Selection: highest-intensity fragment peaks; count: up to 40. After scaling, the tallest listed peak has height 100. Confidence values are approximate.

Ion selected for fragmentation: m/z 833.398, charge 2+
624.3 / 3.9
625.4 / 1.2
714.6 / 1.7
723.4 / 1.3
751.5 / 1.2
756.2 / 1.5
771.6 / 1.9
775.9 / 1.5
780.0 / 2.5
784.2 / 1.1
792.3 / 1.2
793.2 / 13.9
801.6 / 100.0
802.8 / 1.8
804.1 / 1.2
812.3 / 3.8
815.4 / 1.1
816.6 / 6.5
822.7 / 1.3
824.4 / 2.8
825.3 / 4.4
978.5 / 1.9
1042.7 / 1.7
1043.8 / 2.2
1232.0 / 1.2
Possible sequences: unidentified
Measured neutral mass: 1664.781 Da

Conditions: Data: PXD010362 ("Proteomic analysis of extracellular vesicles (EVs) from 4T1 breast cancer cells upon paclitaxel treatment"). The sample was prepared from Mus musculus. Sample conditions: strain: 4T1; material: extracellular vesicles; treatment: paclitaxel; time: 72 h; medium: EV-depleted medium with 5% FBS. For these measurements the instrument was LTQ Orbitrap Elite. Fragment tolerance: 0.5 m/z.